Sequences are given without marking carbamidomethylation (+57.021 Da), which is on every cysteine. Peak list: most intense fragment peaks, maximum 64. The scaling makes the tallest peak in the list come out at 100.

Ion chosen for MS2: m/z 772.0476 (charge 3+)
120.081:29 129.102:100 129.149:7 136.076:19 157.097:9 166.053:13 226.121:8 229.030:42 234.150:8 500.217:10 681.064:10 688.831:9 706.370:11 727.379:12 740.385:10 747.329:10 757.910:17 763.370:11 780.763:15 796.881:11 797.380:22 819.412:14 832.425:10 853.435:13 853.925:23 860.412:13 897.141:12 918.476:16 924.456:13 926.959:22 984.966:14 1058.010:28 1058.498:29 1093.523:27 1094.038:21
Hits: {"KAFDFLSEETEASLASRREQ": "90%"}
Mods: none | Molecular formula: C99H156N28O36 | Matched intensity: 20% | Cleavages seen: 5 of 19 | Protein: C-Jun-amino-terminal kinase-interacting protein 4 (SPAG9, O60271) | Position in protein: 605-624
Peaks accounted for:
120.081 29 Imm-F
129.102 100 unknown
129.149 7 unknown
136.076 19 unknown
157.097 9 unknown
166.053 13 unknown
226.121 8 unknown
229.030 42 unknown
234.150 8 unknown
500.217 10 unknown
681.064 10 unknown
688.831 9 unknown
706.370 11 unknown
727.379 12 unknown
740.385 10 unknown
747.329 10 unknown
757.910 17 unknown
763.370 11 unknown
780.763 15 unknown
796.881 11 y14++
797.380 22 unknown
819.412 14 unknown
832.425 10 unknown
853.435 13 y15++
853.925 23 unknown
860.412 13 unknown
897.141 12 unknown
918.476 16 unknown
924.456 13 unknown
926.959 22 y16++
984.966 14 unknown
1058.010 28 y18++
1058.498 29 unknown
1093.523 27 y19++
1094.038 21 unknown

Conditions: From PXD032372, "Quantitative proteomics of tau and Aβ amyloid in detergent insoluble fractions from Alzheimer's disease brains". The biological material was derived from Homo sapiens. Experimental condition: material: frontal cortex; clinical group: Alzheimer's disease. Digestion enzyme: Lys-N. Spectra were recorded on Orbitrap Eclipse using HCD fragmentation.